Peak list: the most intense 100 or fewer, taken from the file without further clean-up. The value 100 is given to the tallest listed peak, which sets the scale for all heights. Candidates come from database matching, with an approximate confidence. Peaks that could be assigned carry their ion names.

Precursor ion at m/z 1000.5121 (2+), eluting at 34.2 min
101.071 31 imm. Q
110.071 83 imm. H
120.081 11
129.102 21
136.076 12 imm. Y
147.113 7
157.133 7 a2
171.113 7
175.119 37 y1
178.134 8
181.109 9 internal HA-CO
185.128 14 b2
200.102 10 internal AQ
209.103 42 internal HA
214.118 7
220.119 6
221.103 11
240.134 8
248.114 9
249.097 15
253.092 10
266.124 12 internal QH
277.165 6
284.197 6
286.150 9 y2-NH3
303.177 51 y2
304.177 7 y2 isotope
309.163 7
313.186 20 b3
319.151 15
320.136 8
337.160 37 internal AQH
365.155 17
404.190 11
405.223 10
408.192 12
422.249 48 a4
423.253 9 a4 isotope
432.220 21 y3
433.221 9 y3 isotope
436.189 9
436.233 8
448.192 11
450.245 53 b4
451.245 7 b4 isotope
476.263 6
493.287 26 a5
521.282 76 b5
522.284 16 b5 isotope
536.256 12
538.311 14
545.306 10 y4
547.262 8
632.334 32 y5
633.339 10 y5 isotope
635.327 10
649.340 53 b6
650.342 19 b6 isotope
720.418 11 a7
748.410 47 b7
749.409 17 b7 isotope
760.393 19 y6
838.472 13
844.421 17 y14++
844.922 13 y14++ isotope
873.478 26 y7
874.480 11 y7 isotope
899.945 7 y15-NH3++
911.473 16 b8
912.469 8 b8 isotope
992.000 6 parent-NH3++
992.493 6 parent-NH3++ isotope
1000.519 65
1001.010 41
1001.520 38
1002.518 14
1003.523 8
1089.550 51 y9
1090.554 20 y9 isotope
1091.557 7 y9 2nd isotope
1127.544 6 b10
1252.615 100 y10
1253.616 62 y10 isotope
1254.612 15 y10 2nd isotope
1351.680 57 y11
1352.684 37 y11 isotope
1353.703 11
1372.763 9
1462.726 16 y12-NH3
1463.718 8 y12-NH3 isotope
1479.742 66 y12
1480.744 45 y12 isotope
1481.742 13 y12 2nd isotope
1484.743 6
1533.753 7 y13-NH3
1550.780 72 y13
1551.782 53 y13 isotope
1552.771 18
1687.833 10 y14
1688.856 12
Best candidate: IAQHAQVYSELQSLEQR [very high, 99%]
Modifications: none
Chemical formula: C86H138N26O29
Calculated mass: 1999.0123 Da
Mass error: -1.3 ppm
Intensity explained: 76%
Protein: 2'-phosphotransferase (PCOR1329_LOCUS22109, A0ABN9RP14)
Position in protein: 394-410
Measured neutral mass: 1999.010 Da
Order taken from the database: I1-A2, S9-E10

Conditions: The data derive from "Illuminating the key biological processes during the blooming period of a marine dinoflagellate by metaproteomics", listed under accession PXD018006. Organism of origin: Prorocentrum donghaiense. Sample details: material: cells (field phytoplankton); setting: coastal sea, dinoflagellate bloom area; extract: tryptic peptides, high-pH reversed-phase fraction. Protease used: trypsin. Tandem mass spectra were obtained on Q Exactive HF by means of HCD fragmentation.